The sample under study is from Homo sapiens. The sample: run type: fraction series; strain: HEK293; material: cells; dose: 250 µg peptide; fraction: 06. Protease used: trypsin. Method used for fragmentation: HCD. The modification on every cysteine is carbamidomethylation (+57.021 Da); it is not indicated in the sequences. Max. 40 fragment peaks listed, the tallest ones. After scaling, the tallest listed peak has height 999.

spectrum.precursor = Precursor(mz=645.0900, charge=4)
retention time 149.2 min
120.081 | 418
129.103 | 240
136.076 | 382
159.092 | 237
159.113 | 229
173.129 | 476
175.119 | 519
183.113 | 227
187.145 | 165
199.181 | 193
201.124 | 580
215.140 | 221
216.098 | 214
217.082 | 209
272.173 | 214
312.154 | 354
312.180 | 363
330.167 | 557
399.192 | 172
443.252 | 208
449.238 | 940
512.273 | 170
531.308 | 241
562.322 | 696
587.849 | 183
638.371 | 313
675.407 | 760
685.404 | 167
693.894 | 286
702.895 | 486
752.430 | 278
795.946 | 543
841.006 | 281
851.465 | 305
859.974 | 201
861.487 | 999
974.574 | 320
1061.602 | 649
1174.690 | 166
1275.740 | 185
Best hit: LSELSNSQQSVQ[Deamidated]TLSLWLIHHR [very strong, 99%]
Elemental formula: C113H181N33O36; Precursor mass error: -1.5 ppm; Explained intensity: 84%; Observed mass: 2576.331 Da
Peak assignments:
120.081 | 418 (unknown)
129.103 | 240 (unknown)
136.076 | 382 (unknown)
159.092 | 237 (imm(W))
159.113 | 229 (unknown)
173.129 | 476 (a2)
175.119 | 519 (y1)
183.113 | 227 (b2-H2O)
187.145 | 165 (int(TL-CO))
199.181 | 193 (unknown)
201.124 | 580 (b2)
215.140 | 221 (int(TL))
216.098 | 214 (int(SQ))
217.082 | 209 (int(SE))
272.173 | 214 (unknown)
312.154 | 354 (b3-H2O)
312.180 | 363 (y2)
330.167 | 557 (b3)
399.192 | 172 (unknown)
443.252 | 208 (b4)
449.238 | 940 (y3)
512.273 | 170 (b5-H2O)
531.308 | 241 (y8++)
562.322 | 696 (y4)
587.849 | 183 (y9++)
638.371 | 313 (y10++)
675.407 | 760 (y5)
685.404 | 167 (unknown)
693.894 | 286 (y11-H2O++)
702.895 | 486 (y11++)
752.430 | 278 (y12++)
795.946 | 543 (y13++)
841.006 | 281 (unknown)
851.465 | 305 (y14-NH3++)
859.974 | 201 (y14++)
861.487 | 999 (y6)
974.574 | 320 (y7)
1061.602 | 649 (y8)
1174.690 | 166 (y9)
1275.740 | 185 (y10)